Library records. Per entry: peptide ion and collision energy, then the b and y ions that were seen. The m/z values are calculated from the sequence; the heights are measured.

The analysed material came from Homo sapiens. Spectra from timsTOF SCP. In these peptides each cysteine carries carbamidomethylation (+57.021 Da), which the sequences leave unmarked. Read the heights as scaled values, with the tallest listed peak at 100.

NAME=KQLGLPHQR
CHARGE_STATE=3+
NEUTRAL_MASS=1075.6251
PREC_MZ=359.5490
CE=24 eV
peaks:
387.735 : 79 "b7++";
440.236 : 100 "y3+";
537.289 : 49 "y4+";
540.350 : 59 "b5+";
650.373 : 65 "y5+";
707.395 : 96 "y6+"
END

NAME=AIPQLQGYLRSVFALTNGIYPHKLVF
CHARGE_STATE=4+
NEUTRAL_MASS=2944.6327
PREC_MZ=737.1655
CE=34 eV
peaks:
370.726 : 87 "y6++";
452.258 : 78 "y7++";
506.334 : 69 "y4+";
508.800 : 62 "y8++";
737.414 : 78 "b13++";
740.445 : 100 "y6+";
903.501 : 41 "y16++";
903.509 : 58 "y7+"
END

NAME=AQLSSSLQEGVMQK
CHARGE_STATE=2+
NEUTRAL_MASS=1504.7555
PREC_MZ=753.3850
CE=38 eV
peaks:
200.103 : 57 "b2+";
275.171 : 66 "y2+";
406.212 : 33 "y3+";
487.251 : 65 "b5+";
505.280 : 53 "y4+";
562.302 : 32 "y5+";
574.283 : 67 "b6+";
687.367 : 39 "b7+";
691.344 : 79 "y6+";
819.403 : 24 "y7+";
932.487 : 20 "y8+";
1001.490 : 37 "b10+";
1019.519 : 100 "y9+";
1100.558 : 44 "b11+";
1106.551 : 22 "y10+";
1193.583 : 25 "y11+";
1306.667 : 60 "y12+"
END

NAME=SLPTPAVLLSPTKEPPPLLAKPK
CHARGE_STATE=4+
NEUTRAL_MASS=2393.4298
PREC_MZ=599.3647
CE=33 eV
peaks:
244.166 : 61 "y2+";
372.261 : 54 "y3+";
432.289 : 79 "y8++";
443.298 : 25 "y4+";
480.816 : 100 "y9++";
556.382 : 45 "y5+";
666.382 : 77 "b7+"
END

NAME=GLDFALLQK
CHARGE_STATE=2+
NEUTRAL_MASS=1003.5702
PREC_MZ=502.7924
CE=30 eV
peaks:
275.171 : 43 "y2+";
286.140 : 100 "b3+";
388.255 : 38 "y3+";
433.208 : 27 "b4+";
501.340 : 77 "y4+";
504.245 : 25 "b5+";
572.377 : 53 "y5+";
617.329 : 29 "b6+";
719.445 : 57 "y6+";
730.413 : 29 "b7+";
834.472 : 48 "y7+"
END

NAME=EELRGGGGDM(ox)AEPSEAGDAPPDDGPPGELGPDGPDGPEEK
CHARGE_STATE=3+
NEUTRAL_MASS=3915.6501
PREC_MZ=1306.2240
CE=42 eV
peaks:
502.251 : 41 "y4+";
559.272 : 19 "y5+";
824.378 : 70 "y17++";
828.373 : 59 "y8+";
871.390 : 45 "b9+";
1036.458 : 100 "y21++";
1077.948 : 46 "b22++";
1089.463 : 65 "b11+";
1354.057 : 49 "b28++"
END

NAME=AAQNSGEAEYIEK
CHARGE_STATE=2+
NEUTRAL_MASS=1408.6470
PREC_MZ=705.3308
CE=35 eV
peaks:
385.183 : 29 "b4+";
389.239 : 74 "y3+";
472.215 : 73 "b5+";
552.303 : 76 "y4+";
681.345 : 56 "y5+";
752.383 : 39 "y6+";
858.359 : 25 "b9+";
881.425 : 25 "y7+";
938.447 : 35 "y8+";
1025.479 : 44 "y9+";
1134.506 : 53 "b11+";
1139.521 : 100 "y10+";
1263.549 : 29 "b12+"
END

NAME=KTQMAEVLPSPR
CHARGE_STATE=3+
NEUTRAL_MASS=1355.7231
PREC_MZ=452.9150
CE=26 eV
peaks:
456.257 : 100 "y4+";
489.249 : 55 "b4+";
560.286 : 80 "b5+";
569.341 : 66 "y5+";
668.409 : 67 "y6+";
689.329 : 55 "b6+";
901.481 : 55 "b8+"
END

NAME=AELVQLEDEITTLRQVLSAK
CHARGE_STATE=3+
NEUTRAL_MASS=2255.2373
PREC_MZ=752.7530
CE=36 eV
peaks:
305.182 : 18 "y3+";
314.171 : 35 "b3+";
401.251 : 43 "y7++";
413.239 : 100 "b4+";
541.298 : 25 "b5+";
645.393 : 51 "y6+";
679.904 : 43 "y12++";
783.425 : 54 "b7+";
801.494 : 22 "y7+";
801.938 : 22 "y14++";
858.481 : 55 "y15++";
914.578 : 13 "y8+";
922.510 : 61 "y16++";
972.044 : 29 "y17++"
END